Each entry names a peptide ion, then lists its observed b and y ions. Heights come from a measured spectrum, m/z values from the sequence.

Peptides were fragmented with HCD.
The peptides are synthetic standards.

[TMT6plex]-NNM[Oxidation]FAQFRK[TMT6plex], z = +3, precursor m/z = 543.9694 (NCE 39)
266.692   5.0 y_2(2+)
340.226   14.0 y_3(2+)
344.213   44.0 b_1
376.276   100.0 y_1
404.256   10.0 y_4(2+)
439.774   24.0 y_5(2+)
458.256   88.0 b_2
513.308   61.0 y_6(2+)
532.377   3.0 y_2
752.360   7.0 b_4
807.504   3.0 y_4
823.397   6.0 b_5
878.541   5.0 y_5
1025.609   4.0 y_6

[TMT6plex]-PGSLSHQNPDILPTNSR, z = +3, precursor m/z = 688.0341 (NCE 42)
175.119   42.0 y_1
262.151   7.0 y_2
404.729   75.0 b_6(2+)
468.759   82.0 b_7(2+)
471.276   22.0 b_3
477.242   8.0 y_4
525.780   78.0 b_8(2+)
574.294   100.0 y_5
584.361   21.0 b_4
631.820   32.0 b_10(2+)
671.393   54.0 b_5
687.378   65.0 y_6
800.462   69.0 y_7
808.451   58.0 b_6
915.489   11.0 y_8
936.510   15.0 b_7
1012.542   61.0 y_9
1050.553   9.0 b_8
1126.585   10.0 y_10

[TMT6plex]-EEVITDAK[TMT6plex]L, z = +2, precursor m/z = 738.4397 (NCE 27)
359.213   26.0 b_1
488.255   36.0 b_2
489.360   9.0 y_2
560.397   100.0 y_3
587.324   34.0 b_3
672.892   67.0 b_8(2+)
675.424   11.0 y_4
700.408   29.0 b_4
776.472   35.0 y_5
801.456   7.0 b_5
889.556   22.0 y_6
916.482   70.0 b_6
987.520   7.0 b_7
988.624   19.0 y_7
1117.667   12.0 y_8

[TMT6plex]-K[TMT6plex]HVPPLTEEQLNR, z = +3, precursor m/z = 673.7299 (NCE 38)
175.119   12.0 y_1
289.162   3.0 y_2
294.218   14.0 b_1(2+)
362.747   100.0 b_2(2+)
402.246   2.0 y_3
412.281   42.0 b_3(2+)
460.808   7.0 b_4(2+)
530.305   9.0 y_4
550.291   8.0 y_9(2+)
565.876   2.0 b_6(2+)
587.428   24.0 b_1
598.817   26.0 y_10(2+)
659.347   9.0 y_5
680.921   2.0 b_8(2+)
724.487   30.0 b_2
745.443   2.0 b_9(2+)
788.390   6.0 y_6
823.555   13.0 b_3
889.437   17.0 y_7
1002.521   8.0 y_8
1099.574   20.0 y_9
1196.627   42.0 y_10
1295.695   2.0 y_11
1432.754   1.0 y_12

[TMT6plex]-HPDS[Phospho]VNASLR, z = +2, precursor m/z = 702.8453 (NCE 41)
175.119   70.0 y_1
288.203   10.0 y_2
367.229   100.0 b_1
375.235   8.0 y_3
423.191   3.0 b_5(2+)
446.272   11.0 y_4
464.282   3.0 b_2
560.315   8.0 y_5
579.309   14.0 b_3
659.383   15.0 y_6

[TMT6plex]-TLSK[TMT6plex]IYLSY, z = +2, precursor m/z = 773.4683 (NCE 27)
182.081   1.0 y_1
269.113   4.0 y_2
331.218   10.0 b_1
444.302   9.0 b_2
444.800   10.0 b_4(2+)
501.342   29.0 b_5(2+)
531.334   4.0 b_3
545.261   1.0 y_4
582.873   60.0 b_6(2+)
639.415   100.0 b_7(2+)
682.931   65.0 b_8(2+)
888.592   3.0 b_4
1001.676   3.0 b_5
1015.603   3.0 y_6
1102.635   7.0 y_7
1164.739   2.0 b_6
1215.719   6.0 y_8
1277.823   2.0 b_7

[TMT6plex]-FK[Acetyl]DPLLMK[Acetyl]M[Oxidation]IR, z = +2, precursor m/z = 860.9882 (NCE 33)
175.119   9.0 y_1
288.203   3.0 y_2
377.239   14.0 b_1
436.758   1.0 b_5(2+)
493.300   1.0 b_6(2+)
547.344   13.0 b_2
643.873   1.0 b_8(2+)
662.371   100.0 b_3
736.384   1.0 y_5
849.469   1.0 y_6
872.508   8.0 b_5
985.592   10.0 b_6
1059.605   24.0 y_8
1116.632   6.0 b_7
1174.632   2.0 y_9
1286.738   3.0 b_8
1344.738   2.0 y_10

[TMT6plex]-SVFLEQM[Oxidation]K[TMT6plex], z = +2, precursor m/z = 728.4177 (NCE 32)
317.202   78.0 b_1
376.276   50.0 y_1
416.271   100.0 b_2
523.311   17.0 y_2
563.339   96.0 b_3
651.370   29.0 y_3
676.423   70.0 b_4
780.412   29.0 y_4
805.466   88.0 b_5
893.496   24.0 y_5
933.524   48.0 b_6
1040.565   30.0 y_6
1080.560   8.0 b_7
1139.633   13.0 y_7

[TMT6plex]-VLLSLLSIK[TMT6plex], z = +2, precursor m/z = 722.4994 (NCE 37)
329.239   100.0 b_1
376.276   98.0 y_1
442.323   87.0 b_2
489.360   40.0 y_2
555.407   64.0 b_3
558.384   2.0 y_8(2+)
576.392   73.0 y_3
642.439   55.0 b_4
689.476   62.0 y_4
755.523   46.0 b_5
802.560   27.0 y_5
868.607   46.0 b_6
889.592   66.0 y_6
955.639   39.0 b_7
1002.676   45.0 y_7
1068.723   12.0 b_8
1115.760   54.0 y_8

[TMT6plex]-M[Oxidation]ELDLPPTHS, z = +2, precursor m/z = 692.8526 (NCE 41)
243.109   42.0 y_2
344.156   3.0 y_3
377.206   6.0 b_1
441.209   12.0 y_4
506.248   13.0 b_2
538.262   39.0 y_5
619.332   6.0 b_3
651.346   4.0 y_6
734.359   100.0 b_4
847.443   52.0 b_5
944.496   3.0 b_6
1142.596   1.0 b_8

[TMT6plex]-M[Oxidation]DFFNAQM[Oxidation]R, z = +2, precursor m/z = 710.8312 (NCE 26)
175.119   66.7 y_1
377.206   33.3 b_1
492.233   100.0 b_2
786.369   33.3 b_4
929.430   100.0 y_7
971.449   33.3 b_6
1044.457   33.3 y_8
1099.508   33.3 b_7

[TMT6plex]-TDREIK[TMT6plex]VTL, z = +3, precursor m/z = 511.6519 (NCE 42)
132.102   21.7 y_1
233.150   56.7 y_2
301.677   50.0 b_3(2+)
331.218   23.3 b_1
332.218   3.3 y_3
366.198   25.0 b_4(2+)
422.740   8.3 b_5(2+)
446.245   100.0 b_2
544.355   58.3 y_7(2+)
601.369   23.3 b_6(2+)
601.869   30.0 y_8(2+)
731.389   6.7 b_4
802.560   10.0 y_5
844.473   30.0 b_5